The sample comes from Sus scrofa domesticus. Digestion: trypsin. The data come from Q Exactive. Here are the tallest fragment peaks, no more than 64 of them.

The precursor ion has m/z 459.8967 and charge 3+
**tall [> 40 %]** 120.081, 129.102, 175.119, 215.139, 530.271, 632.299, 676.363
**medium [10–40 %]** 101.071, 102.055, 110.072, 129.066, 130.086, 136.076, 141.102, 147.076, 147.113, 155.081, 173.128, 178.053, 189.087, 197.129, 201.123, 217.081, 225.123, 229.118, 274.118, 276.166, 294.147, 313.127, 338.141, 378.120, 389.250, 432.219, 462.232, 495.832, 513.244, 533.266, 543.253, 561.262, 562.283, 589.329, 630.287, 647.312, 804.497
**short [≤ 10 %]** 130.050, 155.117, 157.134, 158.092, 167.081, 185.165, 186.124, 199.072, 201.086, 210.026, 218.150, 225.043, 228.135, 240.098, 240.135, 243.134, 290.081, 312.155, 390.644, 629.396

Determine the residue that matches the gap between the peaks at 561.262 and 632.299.
They sit 71.037 apart, and that matches alanine (A) (residue mass 71.037).

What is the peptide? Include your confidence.
#1 KFDAANVAEQER [0.99]

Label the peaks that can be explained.
101.071 -> imm(Q), 102.055 -> imm(E), 120.081 -> imm(F), 158.092 -> y1-NH3, 175.119 -> y1, 276.166 -> b2, 432.219 -> y3, 462.232 -> b4, 533.266 -> b5, 543.253 -> y4-H2O, 561.262 -> y4, 630.287 -> b6-NH3, 632.299 -> y5, 647.312 -> b6

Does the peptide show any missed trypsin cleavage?
1 missed, following K1.